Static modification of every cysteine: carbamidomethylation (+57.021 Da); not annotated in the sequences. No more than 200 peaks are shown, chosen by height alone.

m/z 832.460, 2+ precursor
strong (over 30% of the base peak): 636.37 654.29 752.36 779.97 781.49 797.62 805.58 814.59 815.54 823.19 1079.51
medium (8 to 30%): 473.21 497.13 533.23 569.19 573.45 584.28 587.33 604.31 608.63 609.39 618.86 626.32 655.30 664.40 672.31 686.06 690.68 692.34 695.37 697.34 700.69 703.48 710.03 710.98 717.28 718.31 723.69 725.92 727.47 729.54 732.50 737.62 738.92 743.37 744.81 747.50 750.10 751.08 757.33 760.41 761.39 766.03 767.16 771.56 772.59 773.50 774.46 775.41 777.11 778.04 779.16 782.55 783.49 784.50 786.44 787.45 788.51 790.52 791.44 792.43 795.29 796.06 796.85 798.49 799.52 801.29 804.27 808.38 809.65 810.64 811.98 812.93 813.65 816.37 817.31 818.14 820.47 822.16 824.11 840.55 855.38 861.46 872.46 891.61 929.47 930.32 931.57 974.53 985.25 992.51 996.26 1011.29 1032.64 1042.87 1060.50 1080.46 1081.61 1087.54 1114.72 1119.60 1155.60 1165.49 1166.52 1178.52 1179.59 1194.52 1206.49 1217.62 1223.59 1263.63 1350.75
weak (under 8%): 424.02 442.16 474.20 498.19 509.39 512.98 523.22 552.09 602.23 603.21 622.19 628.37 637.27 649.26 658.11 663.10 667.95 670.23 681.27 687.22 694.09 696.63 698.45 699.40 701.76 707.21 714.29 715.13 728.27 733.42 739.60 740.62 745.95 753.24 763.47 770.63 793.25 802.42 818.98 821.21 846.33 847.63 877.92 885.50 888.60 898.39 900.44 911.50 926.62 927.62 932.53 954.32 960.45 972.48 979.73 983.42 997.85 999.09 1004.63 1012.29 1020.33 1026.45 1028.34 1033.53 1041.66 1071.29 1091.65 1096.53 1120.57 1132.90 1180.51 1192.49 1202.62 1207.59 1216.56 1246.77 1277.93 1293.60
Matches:
- VTISGSSTTIIADVATK - high, 99%
Modifications: none
Chemical formula: C71H126N18O27
Monoisotopic mass: 1662.9040 Da
Matched intensity: 9%
Bond coverage: 8 of 16
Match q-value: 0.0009
Stretches of unproven order: V1-I3, G5-S6, T9-I10, D13-K17
Identified fragments: 533.23 (y5), 717.28 (y7), 931.57 (y9), 1032.64 (y10), 1119.60 (y11), 1263.63 (y13), 1350.75 (y14), 1060.50 (b11), 929.47 (b10-H2O), 604.31 (y6 or a7), 823.19 (parent-H2O 2+), 932.53 (y9 isotope), 1033.53 (y10 isotope), 1120.57 (y11 isotope)

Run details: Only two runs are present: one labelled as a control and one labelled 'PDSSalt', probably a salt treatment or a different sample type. Peptides were generated by digestion with trypsin. Fragmentation was carried out by CID. Fragments were measured at unit resolution, so match them within 0.5 m/z.